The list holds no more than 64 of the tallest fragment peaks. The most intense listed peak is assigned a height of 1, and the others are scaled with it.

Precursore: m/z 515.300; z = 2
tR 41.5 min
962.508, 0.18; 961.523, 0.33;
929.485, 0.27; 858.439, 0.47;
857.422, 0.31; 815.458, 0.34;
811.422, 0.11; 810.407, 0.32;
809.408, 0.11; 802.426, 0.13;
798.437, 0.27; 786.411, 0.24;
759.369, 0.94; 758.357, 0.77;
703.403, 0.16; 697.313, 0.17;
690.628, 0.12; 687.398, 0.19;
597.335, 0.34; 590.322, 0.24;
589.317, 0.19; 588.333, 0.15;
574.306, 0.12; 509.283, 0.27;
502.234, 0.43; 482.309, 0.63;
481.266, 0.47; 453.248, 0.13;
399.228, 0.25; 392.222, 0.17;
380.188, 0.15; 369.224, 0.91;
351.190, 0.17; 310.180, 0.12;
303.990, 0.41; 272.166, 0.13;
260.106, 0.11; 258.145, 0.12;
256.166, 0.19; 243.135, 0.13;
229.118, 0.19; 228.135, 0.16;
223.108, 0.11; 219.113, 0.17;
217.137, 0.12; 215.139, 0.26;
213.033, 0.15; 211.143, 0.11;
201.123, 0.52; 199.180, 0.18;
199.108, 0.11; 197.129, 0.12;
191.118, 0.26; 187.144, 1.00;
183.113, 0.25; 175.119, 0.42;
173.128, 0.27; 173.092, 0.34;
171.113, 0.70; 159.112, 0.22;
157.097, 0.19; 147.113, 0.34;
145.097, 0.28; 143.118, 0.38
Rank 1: TIQVLQAEK (prob. 99%)
Modified residues: none
Chemical formula: C45H80N12O15
Calculated monoisotopic mass: 1028.5866 Da
Share of listed intensity explained: 17%
Bonds covered: 4 of 8
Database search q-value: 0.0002
Observed mass: 1028.585 Da
Order not fixed by the main ion series: T1-I2, L5-E8
Fragment ions: y1 = 147.11, a2 = 187.14, b2-H2O = 197.13, b2 = 215.14, y2-H2O = 258.15, y7-H2O++ = 399.23, y5 = 588.33, y6 = 687.40, y7-NH3 = 798.44, y7 = 815.46

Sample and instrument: This one is from Bos taurus. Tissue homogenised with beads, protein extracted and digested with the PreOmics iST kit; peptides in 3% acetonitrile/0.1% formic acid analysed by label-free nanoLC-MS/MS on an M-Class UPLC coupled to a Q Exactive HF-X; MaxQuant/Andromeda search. Cleavage enzyme: trypsin. The experiment used HCD for fragmentation.